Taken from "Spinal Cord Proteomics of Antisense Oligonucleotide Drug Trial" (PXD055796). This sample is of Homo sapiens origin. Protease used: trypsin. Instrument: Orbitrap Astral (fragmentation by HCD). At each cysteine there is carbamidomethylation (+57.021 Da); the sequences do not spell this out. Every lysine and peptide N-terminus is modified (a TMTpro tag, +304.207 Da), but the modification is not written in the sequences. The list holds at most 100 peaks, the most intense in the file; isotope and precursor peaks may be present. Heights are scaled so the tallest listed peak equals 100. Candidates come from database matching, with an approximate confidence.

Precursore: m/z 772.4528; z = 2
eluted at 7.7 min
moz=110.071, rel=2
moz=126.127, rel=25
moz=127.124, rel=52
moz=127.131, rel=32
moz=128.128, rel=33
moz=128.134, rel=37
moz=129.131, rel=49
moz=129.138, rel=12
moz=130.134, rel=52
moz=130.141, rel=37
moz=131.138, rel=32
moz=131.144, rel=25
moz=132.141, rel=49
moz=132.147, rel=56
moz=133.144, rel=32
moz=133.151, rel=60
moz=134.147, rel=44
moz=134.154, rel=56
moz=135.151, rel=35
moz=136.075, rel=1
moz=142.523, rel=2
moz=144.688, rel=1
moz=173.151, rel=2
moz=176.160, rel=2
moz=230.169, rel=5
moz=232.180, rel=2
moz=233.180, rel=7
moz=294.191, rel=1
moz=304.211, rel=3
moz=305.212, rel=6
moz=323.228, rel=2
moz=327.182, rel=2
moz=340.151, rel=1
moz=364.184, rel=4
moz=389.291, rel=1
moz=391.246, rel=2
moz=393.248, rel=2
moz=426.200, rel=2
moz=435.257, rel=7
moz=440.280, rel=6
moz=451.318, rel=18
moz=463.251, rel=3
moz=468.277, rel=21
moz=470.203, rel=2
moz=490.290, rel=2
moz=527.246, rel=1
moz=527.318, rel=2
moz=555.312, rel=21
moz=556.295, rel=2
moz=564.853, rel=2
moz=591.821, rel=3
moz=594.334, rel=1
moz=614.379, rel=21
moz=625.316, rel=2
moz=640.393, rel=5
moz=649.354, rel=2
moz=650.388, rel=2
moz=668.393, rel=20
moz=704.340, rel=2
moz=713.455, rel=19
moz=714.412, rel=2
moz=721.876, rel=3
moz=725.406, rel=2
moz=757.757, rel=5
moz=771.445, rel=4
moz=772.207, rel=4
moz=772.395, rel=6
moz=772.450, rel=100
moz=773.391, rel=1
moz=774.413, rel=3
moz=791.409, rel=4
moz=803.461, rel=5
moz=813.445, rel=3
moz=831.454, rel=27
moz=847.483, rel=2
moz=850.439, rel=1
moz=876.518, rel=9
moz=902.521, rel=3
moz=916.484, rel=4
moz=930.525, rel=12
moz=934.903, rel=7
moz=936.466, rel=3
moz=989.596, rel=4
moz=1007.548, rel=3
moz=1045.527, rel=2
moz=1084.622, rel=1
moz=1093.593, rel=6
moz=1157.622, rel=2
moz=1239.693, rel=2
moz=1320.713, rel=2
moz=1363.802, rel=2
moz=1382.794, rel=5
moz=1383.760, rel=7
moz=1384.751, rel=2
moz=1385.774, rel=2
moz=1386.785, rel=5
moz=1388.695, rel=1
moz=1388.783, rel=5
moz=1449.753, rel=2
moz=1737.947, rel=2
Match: YSIYVYK
Posterior probability: 99%
Alternative assignments: none in contention
Theoretical neutral mass: 1542.8943 Da
Intensity explained: 86%
Bonds covered: 6 of 6
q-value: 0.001
Specificity: one end was not made by the enzyme
Stretches of unproven order: none
Marked peaks: 126.13 is reporter ion; 127.12 is reporter ion; 127.13 is reporter ion; 128.13 is reporter ion; 128.13 is reporter ion; 129.13 is reporter ion; 129.14 is reporter ion; 130.13 is reporter ion; 130.14 is reporter ion; 131.14 is reporter ion; 131.14 is reporter ion; 132.14 is reporter ion; 132.15 is reporter ion; 133.14 is reporter ion; 133.15 is reporter ion; 134.15 is reporter ion; 134.15 is reporter ion; 135.15 is reporter ion; 136.08 is immonium Y; 305.21 is intact tag; 364.18 is internal SIY; 426.20 is internal YVY; 440.28 is a1; 451.32 is y1; 463.25 is internal SIYV; 468.28 is b1; 527.32 is a2; 555.31 is b2; 614.38 is y2; 640.39 is a3; 650.39 is b3-H2O; 668.39 is b3; 713.46 is y3; 772.45 is p²⁺; 803.46 is a4; 813.45 is b4-H2O; 831.45 is b4; 876.52 is y4; 930.53 is b5; 989.60 is y5; 1093.59 is b6